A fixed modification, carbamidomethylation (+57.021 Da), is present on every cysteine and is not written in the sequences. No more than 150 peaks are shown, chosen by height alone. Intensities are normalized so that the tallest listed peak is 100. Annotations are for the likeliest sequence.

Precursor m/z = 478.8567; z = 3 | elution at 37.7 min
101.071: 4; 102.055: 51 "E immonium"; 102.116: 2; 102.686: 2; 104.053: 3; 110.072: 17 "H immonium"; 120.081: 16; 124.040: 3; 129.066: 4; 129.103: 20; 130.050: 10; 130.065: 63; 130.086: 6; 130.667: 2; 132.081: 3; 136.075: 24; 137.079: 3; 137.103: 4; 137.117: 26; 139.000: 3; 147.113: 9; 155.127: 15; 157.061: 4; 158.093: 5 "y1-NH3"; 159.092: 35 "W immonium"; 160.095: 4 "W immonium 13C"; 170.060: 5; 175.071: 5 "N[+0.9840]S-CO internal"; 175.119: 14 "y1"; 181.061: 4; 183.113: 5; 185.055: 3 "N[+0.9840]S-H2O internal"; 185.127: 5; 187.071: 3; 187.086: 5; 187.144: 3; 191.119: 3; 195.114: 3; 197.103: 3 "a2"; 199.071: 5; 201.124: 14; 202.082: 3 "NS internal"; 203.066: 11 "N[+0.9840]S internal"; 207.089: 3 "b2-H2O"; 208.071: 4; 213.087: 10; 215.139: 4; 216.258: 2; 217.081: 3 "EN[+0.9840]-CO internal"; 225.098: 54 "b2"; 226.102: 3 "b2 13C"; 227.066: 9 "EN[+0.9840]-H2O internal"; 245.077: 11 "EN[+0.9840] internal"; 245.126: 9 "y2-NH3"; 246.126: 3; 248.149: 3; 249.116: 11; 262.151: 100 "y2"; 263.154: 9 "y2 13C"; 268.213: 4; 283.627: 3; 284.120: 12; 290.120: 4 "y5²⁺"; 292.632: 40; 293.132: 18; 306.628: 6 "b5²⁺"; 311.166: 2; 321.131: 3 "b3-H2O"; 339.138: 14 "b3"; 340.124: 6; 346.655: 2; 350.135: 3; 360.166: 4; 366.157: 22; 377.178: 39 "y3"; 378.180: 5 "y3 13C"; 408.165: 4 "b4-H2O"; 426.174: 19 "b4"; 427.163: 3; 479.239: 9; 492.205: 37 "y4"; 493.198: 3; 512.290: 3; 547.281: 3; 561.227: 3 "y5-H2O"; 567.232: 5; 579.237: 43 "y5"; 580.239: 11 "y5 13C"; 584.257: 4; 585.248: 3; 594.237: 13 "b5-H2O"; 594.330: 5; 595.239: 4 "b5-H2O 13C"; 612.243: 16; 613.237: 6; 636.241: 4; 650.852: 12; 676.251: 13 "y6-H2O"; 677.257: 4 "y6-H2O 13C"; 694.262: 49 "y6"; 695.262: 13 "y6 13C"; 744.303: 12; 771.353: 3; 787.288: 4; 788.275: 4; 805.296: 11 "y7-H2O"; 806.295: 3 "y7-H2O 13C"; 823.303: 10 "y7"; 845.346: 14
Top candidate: SHNSWEN[+0.9840]SDDSR
Certainty: secure
Mods: deamidation on N7
Calculated monoisotopic mass: 1433.5444 Da
Precursor mass error: +2.7 ppm
Explained intensity: 55%
Cleavages seen: 10 of 11
Organism: Homo sapiens
Observed mass: 1433.548 Da

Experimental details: Species of origin: Homo sapiens. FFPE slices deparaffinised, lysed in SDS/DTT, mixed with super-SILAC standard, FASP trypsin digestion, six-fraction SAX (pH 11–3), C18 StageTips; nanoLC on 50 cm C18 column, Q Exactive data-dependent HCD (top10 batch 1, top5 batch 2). The sample: material: formalin-fixed paraffin-embedded tumor tissue; clinical group: diffuse large B-cell lymphoma; mixed: patient tumor and super-SILAC cell line standard; extract: tryptic peptides, strong anion exchange fractionation. The protease here was trypsin. Precursors were fragmented using HCD.